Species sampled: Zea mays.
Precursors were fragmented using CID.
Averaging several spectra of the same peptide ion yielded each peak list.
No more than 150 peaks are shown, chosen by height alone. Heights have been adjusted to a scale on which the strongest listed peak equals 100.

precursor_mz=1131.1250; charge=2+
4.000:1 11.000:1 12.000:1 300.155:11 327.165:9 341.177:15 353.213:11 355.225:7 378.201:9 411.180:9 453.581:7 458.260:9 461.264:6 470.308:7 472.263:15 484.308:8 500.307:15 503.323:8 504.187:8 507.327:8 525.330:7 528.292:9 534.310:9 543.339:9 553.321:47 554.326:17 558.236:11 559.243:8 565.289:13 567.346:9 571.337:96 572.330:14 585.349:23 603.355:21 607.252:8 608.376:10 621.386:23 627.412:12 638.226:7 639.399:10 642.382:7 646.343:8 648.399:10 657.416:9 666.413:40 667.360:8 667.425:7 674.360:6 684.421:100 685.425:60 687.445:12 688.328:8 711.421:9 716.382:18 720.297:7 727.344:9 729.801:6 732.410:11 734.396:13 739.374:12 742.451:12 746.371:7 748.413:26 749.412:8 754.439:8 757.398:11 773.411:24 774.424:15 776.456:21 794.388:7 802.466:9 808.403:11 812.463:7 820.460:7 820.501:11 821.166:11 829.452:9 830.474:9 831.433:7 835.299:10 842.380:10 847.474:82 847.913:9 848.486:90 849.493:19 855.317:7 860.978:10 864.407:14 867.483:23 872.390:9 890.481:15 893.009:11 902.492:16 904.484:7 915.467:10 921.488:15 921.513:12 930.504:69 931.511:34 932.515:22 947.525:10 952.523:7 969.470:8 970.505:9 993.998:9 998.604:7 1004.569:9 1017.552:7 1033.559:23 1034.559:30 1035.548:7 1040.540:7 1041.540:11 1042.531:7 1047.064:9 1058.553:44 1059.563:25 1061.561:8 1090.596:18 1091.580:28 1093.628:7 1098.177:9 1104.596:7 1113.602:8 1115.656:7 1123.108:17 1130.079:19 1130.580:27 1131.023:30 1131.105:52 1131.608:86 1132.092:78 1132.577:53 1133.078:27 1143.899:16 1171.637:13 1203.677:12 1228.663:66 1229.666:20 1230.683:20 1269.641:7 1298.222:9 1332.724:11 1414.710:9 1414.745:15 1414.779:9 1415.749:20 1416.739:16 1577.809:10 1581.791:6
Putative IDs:
#1 VALSSLIYWGIQPTETELLK: 0.99
Molecular formula: C106H169N23O31 | Monoisotopic mass: 2260.2355 Da | Explained intensity: 53% | Cleavages seen: 10 of 19 | Residues whose order the peaks leave open: V1-S5, P13-T14, T16-K20
Peaks accounted for: 327.17: QPT internal, 353.21: b4-H2O, 458.26: b5, 484.31: y4-H2O, 543.34: a6, 553.32: b6-H2O, 554.33: b6-H2O M+1, 558.24: PTETE internal, 559.24: PTETE internal M+1, 571.34: b6, 572.33: b6 M+1, 585.35: y5-H2O, 603.36: y5, 666.41: b7-H2O, 667.43: b7-H2O M+1, 684.42: b7, 685.43: b7 M+1, 732.41: y6, 829.45: b8-H2O, 847.47: b8, 902.49: y15^2, 930.50: y8, 931.51: y8 M+1, 932.52: y8 M+2, 1033.56: b9, 1034.56: b9 M+1, 1035.55: b9 M+2, 1040.54: y9-H2O, 1041.54: y9-NH3, 1042.53: y9-NH3 M+1, 1058.55: y9, 1059.56: y9 M+1, 1090.60: b10, 1131.11: prec^2, 1131.61: prec^2 M+1, 1132.09: prec^2 M+2, 1132.58: prec^2 M+3, 1171.64: y10, 1203.68: b11, 1228.66: y11, 1229.67: y11 M+1, 1230.68: y11 M+2, 1414.75: y12, 1415.75: y12 M+1, 1416.74: y12 M+2, 1577.81: y13